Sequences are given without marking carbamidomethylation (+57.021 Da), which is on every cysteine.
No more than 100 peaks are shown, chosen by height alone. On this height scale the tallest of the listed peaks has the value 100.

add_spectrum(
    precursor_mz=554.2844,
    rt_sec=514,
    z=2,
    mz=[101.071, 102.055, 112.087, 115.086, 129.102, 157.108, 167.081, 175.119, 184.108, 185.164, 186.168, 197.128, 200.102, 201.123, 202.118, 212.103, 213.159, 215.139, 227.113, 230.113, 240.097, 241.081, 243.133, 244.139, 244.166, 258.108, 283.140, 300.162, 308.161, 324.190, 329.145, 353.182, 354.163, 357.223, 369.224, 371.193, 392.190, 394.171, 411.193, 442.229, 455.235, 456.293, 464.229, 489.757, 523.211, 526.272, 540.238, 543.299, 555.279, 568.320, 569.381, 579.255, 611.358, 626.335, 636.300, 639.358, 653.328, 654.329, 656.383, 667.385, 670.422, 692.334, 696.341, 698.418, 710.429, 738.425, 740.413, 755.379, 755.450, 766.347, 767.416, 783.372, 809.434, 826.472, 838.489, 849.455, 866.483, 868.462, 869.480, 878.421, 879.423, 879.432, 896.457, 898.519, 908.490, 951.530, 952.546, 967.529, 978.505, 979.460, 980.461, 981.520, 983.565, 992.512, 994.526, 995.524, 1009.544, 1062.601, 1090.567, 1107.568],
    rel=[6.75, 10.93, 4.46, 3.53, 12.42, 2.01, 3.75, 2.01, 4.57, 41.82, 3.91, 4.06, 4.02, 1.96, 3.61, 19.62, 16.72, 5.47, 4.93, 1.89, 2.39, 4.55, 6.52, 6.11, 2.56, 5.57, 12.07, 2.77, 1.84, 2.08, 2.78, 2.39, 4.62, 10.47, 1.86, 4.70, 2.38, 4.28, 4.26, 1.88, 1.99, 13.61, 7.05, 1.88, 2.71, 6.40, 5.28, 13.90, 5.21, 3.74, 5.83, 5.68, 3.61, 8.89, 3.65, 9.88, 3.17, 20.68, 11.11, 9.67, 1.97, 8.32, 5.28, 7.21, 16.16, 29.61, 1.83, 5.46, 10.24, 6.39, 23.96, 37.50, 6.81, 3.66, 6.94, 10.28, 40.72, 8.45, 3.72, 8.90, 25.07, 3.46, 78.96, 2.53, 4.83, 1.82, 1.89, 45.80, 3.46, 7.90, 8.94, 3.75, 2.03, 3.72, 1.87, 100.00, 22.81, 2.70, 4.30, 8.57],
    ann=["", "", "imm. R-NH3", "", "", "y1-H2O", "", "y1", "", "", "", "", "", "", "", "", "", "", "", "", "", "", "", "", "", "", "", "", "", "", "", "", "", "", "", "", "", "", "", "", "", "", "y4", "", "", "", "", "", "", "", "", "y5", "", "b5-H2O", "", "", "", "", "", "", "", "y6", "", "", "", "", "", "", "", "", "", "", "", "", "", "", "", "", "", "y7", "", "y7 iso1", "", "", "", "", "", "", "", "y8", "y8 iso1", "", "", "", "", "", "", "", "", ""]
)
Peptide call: KTWLDSMAR (good)
Modifications: none
Monoisotopic mass: 1106.5543 Da
Precursor mass error: -0.0 ppm
Intensity explained: 7%
Cleavages seen: 6 of 8
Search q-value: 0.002
Precursor neutral mass: 1106.554 Da
Order not shown by the fragments: S6-A8

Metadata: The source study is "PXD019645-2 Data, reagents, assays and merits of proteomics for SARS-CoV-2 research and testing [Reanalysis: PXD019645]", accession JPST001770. Protein cleavage by trypsin. Instrument = Orbitrap Fusion Lumos.